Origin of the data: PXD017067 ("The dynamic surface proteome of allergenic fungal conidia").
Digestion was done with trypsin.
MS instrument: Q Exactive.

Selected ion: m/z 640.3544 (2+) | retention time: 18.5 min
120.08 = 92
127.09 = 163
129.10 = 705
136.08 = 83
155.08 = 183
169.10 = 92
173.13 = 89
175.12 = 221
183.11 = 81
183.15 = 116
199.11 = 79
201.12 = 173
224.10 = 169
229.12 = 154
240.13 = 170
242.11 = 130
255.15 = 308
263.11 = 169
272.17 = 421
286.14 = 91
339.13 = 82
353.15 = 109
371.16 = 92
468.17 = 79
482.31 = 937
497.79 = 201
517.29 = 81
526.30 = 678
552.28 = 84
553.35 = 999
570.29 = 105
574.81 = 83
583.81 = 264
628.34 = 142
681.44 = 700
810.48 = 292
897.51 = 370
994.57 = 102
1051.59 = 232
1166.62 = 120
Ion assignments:
175.12 → y1+ +R
272.17 → y2+ +P
482.31 → y4+ +PI
553.35 → y5+ +A
681.44 → y6+ +K
810.48 → y7+ +E
897.51 → y8+ +S
994.57 → y9+ +P
497.79 → y9++
1051.59 → y10+ +G
526.30 → y10++
1166.62 → y11+ +D
583.81 → y11++
229.12 → b2+ +ID
286.14 → b3+ +G
255.15 → y2-NH3+
517.29 → y10-H2O++
574.81 → y11-H2O++
201.12 → a2+
127.09 → int GP-CO
155.08 → int GP
169.10 → int AP
224.10 → int GPS-H2O
242.11 → int GPS
371.16 → int GPSE
Suggested sequence: IDGPSEKAPIPR - 99%
Molecular formula: C56H94N16O18 | Precursor error: +0.8 ppm | Intensity explained: 77% | Backbone bonds with an ion: 10 of 11 | Peptide ends: one end was not made by the enzyme | Stretches of unproven order: P9-I10